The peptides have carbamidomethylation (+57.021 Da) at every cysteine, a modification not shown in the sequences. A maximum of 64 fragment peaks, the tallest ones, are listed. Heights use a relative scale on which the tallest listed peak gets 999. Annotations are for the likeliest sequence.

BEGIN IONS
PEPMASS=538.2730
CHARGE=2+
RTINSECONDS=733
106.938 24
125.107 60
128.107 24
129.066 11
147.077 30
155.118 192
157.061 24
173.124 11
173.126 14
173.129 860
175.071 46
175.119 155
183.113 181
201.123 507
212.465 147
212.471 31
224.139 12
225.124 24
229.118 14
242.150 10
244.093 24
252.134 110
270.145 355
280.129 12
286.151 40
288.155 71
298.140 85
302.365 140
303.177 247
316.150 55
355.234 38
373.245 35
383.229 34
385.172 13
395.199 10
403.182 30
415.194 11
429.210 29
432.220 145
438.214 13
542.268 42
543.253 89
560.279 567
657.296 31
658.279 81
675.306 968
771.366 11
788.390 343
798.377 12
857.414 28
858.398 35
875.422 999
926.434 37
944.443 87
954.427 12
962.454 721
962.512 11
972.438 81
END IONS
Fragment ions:
175.12 y1+ +R
303.18 y2+ +Q
432.22 y3+ +E
560.28 y4+ +Q
675.31 y5+ +D
788.39 y6+ +L
875.42 y7+ +S
438.21 y7++
962.45 y8+ +S
201.12 b2+ +LS
288.16 b3+ +S
286.15 y2-NH3+
415.19 y3-NH3+
542.27 y4-H2O+
543.25 y4-NH3+
657.30 y5-H2O+
658.28 y5-NH3+
771.37 y6-NH3+
857.41 y7-H2O+
858.40 y7-NH3+
429.21 y7-H2O++
944.44 y8-H2O+
183.11 b2-H2O+
270.15 b3-H2O+
383.23 b4-H2O+
173.13 a2+
147.08 int. SS-CO
157.06 int. SS-H2O
175.07 int. SS
229.12 int. LD
244.09 int. DQ
298.14 int. SLD-H2O
316.15 int. SLD
403.18 int. SSLD
Candidate sequences:
* LSSLDQEQR: 0.99
PTMs: none | Formula: C43H74N14O18 | Mass error: +0.8 ppm | Bond coverage: 8 of 8 | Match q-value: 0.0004 | Residues the ladder does not order: none

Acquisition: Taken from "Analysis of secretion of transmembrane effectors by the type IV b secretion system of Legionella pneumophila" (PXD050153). organism=Legionella pneumophila. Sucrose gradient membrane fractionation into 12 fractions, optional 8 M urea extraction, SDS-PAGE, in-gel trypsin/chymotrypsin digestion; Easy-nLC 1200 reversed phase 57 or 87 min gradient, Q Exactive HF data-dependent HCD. Digestion enzyme: trypsin. Fragmentation: HCD.